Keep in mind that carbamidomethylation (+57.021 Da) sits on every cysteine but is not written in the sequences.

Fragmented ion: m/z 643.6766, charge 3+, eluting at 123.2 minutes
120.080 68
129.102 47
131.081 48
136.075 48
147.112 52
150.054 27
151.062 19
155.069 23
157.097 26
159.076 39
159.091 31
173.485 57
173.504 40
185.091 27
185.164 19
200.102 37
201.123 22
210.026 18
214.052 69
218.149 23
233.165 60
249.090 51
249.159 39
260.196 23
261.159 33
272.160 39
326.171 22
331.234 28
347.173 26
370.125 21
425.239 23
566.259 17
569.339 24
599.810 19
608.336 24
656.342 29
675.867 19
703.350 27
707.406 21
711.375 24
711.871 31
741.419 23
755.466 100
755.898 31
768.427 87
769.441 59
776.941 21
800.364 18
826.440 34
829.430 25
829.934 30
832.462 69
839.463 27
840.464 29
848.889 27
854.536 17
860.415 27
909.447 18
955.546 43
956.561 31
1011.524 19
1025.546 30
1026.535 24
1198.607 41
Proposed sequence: TM[+15.9949]QALEFHTVPVEVLAK
P(correct): 99%
Modifications: oxidation on M2
Molecular formula: C87H141N21O26S
Monoisotopic mass: 1928.0077 Da
Error: +0.1 ppm
Share of listed intensity explained: 32%
Backbone bonds with an ion: 8 of 16
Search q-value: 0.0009
Measured neutral mass: 1928.008 Da
Interpreted peaks:
  120.080 immonium F
  129.102 y(1)-H2O+
  147.112 y(1)+
  185.091 b(2)-CH4SO+
  201.123 y(2)-NH3+
  218.149 y(2)+
  249.090 b(2)+
  326.171 internal PVE
  331.234 y(3)+
  425.239 internal VPVE
  675.867 y(12)-H2O++
  741.419 y(13)++
  755.466 y(7)+
  768.427 y(14)-NH3++
  776.941 y(14)++
  832.462 y(15)-NH3++
  854.536 y(8)+

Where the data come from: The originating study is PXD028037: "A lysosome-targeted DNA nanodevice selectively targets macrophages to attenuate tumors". The sample comes from Mus musculus. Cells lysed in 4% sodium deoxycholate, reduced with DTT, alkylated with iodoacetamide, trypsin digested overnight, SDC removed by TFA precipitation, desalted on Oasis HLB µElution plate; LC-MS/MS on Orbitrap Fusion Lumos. Proteolysis: trypsin. The fragmentation method was HCD, and the measurements were made on Orbitrap Fusion Lumos.